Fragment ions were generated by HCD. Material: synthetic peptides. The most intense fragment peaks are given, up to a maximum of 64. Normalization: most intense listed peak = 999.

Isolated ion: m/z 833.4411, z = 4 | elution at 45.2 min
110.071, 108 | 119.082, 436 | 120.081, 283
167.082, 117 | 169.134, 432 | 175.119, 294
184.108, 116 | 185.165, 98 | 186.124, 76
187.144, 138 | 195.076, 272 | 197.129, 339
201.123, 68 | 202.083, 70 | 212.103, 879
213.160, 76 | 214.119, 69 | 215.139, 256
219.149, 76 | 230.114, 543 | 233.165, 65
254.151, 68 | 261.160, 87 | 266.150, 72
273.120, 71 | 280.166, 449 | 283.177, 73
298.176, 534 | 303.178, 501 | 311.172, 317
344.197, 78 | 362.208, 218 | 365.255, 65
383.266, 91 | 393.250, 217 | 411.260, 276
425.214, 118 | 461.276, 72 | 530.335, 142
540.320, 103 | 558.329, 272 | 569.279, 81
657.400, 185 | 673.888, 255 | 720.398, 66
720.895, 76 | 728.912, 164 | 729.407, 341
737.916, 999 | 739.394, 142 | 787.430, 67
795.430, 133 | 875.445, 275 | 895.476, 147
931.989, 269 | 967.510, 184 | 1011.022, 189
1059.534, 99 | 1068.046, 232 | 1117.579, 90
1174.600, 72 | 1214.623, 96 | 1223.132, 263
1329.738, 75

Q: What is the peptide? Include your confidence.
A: TQPVTLFVPNVNSALC(cam)DQPVVRGVGIHEQR
Assignment confidence: 0.99
Other possibilities: none in contention

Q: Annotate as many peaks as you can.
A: 175.119 y1, 303.178 y2, 569.279 y4, 895.476 y8, 673.888 y12++, 737.916 y13++, 795.430 y14++, 875.445 y15++, 931.989 y16++, 967.510 y17++, 1011.022 y18++, 1068.046 y19++, 1117.579 y20++, 1174.600 y21++, 1223.132 y22++, 230.114 b2, 787.430 b7, 1329.738 y12-NH3, 728.912 y13-H2O++, 729.407 y13-NH3++, 1059.534 y19-NH3++, 1214.623 y22-NH3++, 212.103 b2-H2O, 169.134 int. PV-CO, 186.124 int. NV-CO, 187.144 int. TL-CO, 197.129 int. PV, 201.123 int. VT, 202.083 int. NS, 214.119 int. NV, 215.139 int. TL, 233.165 int. LF-CO, 261.160 int. LF, 273.120 int. NSA, 280.166 int. PVT-H2O, 298.176 int. PVT, 311.172 int. VPN, 344.197 int. FVP, 362.208 int. TLF, 411.260 int. PVTL, 425.214 int. PNVN, 461.276 int. VTLF, 558.329 int. PVTLF, 657.400 int. PVTLFV, 110.071 Imm-H, 120.081 Imm-F

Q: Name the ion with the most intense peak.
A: Ion: y13++. m/z: 737.916. Corresponds to the last 13 residues (QPVVRGVGIHEQR), charge 2+.